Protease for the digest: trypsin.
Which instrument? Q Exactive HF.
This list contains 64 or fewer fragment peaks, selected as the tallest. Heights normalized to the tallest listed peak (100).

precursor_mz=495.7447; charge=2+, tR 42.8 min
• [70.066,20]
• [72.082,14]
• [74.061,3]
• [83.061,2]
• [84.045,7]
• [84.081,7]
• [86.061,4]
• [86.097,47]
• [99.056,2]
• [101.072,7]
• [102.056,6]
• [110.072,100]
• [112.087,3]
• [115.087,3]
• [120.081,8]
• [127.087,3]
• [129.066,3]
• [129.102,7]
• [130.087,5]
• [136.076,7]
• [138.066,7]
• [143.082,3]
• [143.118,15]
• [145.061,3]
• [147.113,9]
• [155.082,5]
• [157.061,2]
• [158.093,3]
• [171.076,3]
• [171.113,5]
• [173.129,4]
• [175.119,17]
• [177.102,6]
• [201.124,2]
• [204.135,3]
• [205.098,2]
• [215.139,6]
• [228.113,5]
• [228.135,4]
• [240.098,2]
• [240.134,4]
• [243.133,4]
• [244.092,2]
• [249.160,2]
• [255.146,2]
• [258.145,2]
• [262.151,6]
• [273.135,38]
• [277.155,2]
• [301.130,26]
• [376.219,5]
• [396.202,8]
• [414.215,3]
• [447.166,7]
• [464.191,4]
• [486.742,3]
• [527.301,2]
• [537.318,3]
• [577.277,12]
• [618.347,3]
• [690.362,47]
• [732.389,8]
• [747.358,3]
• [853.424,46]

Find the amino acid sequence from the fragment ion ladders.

Neutral mass 989.475 Da (precursor m/z 495.7447, 2+).

y ions: C-terminus first, starting mass water plus a proton (19.018):
y1 175.119: +156.101 = R
y3 464.191: +289.072 = a gap (could be C(+57.02) + E, in either order)
y4 577.277: +113.086 = L/I
y5 690.362: +113.085 = L/I
y6 853.424: +163.062 = Y
The gap from the last y ion to the whole peptide (MH+) is 137.06, which corresponds to H

b series (read from the N-terminus; start 1.007, a proton):
b2 301.130: +300.123 = a gap (could be H + Y, or N + W, in either order)
b3 414.215: +113.085 = L/I
b4 527.301: +113.086 = L/I
Taking water and the last b ion from MH+ leaves 445.17 = a gap (residues unknown)

Together the steps give HYLL{289.072}R, with each open stretch written as its mass. Leu and Ile weigh the same, so both are written L.

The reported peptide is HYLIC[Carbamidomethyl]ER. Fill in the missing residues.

C[Carbamidomethyl]E accounts for the 289.072 gap (calc. 289.073).
Its calculated mass is 989.475 Da, and the precursor gives 989.475.

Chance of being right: 0.99
What each peak is:
84.045,E-18 immonium
86.097,L/I immonium
102.056,E immonium
110.072,H immonium
112.087,R-17 immonium
136.076,Y immonium
158.093,y1-17
175.119,y1
249.160,int YL-28
255.146,b4-18^2
273.135,a2
277.155,int YL
301.130,b2
396.202,b3-18
414.215,b3
447.166,y3-17
464.191,y3
486.742,prec-18^2
527.301,b4
577.277,y4
690.362,y5
853.424,y6